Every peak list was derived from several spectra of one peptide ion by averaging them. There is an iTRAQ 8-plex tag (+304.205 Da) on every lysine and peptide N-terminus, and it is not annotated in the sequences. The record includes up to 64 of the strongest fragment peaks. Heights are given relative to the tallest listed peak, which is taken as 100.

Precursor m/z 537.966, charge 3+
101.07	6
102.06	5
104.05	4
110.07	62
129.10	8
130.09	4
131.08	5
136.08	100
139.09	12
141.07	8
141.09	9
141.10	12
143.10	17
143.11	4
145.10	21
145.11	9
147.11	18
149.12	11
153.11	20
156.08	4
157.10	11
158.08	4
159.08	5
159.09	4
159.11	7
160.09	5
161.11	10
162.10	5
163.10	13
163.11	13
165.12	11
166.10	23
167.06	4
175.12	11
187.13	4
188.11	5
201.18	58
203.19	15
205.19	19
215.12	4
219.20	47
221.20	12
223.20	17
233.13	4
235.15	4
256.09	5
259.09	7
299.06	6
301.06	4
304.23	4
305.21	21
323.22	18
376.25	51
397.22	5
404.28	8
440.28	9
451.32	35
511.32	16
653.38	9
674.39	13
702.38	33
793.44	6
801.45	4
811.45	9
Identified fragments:
mz,ion
451.32,y1
653.38,y3
811.45,y5
376.25,b1
702.38,b3
801.45,b4
793.44,y5-18
397.22,y5-18^2+
511.32,a2
674.39,a3
136.08,imm Y
305.21,whole tag
Possible identities: {"AYYVGTDSK": 0.99}
Mods: only the fixed ones
Backbone bonds with an ion: 5 of 8
From protein: D-galactose/methyl-galactoside binding periplasmic protein MglB (mglB, P0AEE5)

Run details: The sample was obtained from Escherichia coli. Dissociation method: HCD.